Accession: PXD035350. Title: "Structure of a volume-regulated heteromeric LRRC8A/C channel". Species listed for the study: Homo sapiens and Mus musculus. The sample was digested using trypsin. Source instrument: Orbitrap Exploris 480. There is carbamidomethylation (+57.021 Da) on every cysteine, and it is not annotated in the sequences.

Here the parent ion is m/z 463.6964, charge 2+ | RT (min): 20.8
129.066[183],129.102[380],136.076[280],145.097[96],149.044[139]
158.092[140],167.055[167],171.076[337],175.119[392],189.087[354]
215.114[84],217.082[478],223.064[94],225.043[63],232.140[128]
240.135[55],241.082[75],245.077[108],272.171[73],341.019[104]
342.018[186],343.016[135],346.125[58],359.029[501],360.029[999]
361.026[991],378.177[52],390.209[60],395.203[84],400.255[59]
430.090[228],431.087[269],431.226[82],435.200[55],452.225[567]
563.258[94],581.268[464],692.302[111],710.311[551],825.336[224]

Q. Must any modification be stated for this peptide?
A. Nope.

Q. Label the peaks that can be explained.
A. 175.119 [y_1] | 232.140 [y_2] | 395.203 [y_3] | 452.225 [y_4] | 581.268 [y_5] | 710.311 [y_6] | 825.336 [y_7] | 217.082 [b_2] | 346.125 [b_3] | 158.092 [y_1-NH3] | 215.114 [y_2-NH3] | 378.177 [y_3-NH3] | 435.200 [y_4-NH3] | 563.258 [y_5-H2O] | 692.302 [y_6-H2O] | 189.087 [a_2] | 245.077 [int(DE)] | 136.076 [imm Y]

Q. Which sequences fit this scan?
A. TDEEGYGR
Probability correct: 99%

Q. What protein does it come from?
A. Splicing factor 3A subunit 3 (SF3A3, Q12874, Homo sapiens), residues 131 to 138 (not unique: other genes encoding it, 1).

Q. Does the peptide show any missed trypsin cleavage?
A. No, none.